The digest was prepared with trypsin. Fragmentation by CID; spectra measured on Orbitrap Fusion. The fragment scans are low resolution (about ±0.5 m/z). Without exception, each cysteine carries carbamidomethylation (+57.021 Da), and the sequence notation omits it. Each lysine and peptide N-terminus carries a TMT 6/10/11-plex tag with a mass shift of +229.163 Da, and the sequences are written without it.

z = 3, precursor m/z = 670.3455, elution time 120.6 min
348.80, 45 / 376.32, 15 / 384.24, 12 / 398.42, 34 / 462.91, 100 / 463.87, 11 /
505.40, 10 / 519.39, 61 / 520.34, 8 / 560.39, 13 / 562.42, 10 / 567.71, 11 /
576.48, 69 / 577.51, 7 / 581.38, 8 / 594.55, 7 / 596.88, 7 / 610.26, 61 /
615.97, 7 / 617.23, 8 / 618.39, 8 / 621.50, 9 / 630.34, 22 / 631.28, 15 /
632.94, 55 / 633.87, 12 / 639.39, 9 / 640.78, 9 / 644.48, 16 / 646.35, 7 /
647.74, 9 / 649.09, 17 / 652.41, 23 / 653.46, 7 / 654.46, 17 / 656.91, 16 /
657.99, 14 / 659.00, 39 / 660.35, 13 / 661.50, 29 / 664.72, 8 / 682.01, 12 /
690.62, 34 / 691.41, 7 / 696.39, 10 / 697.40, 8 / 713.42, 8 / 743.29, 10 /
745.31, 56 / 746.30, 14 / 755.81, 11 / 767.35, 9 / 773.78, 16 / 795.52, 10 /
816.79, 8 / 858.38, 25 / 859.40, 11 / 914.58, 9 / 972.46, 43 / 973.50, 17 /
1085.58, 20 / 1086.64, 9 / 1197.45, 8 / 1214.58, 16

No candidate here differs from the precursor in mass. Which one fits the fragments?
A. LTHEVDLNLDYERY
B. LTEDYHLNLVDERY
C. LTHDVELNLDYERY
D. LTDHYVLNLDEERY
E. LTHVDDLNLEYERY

Chosen: C (LTHDVELNLDYERY). How many b and y ions does each candidate match? 12 for A, 3 for B, 18 for C, 5 for D and 7 for E.

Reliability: confident
Peak assignments:
y_4	630.34
y_5	745.31
y_6	858.38
y_7	972.46
y_8	1085.58
y_9	1214.58
b_3	581.38
b_4	696.39
b_4^2+	348.80
b_5	795.52
b_5^2+	398.42
b_6^2+	462.91
b_7^2+	519.39
b_8^2+	576.48
b_9^2+	632.94
b_10^2+	690.62
b_13^2+	914.58
b_13^3+	610.26
y_5 M+1	746.30
y_6 M+1	859.40
y_7 M+1	973.50
y_8 M+1	1086.64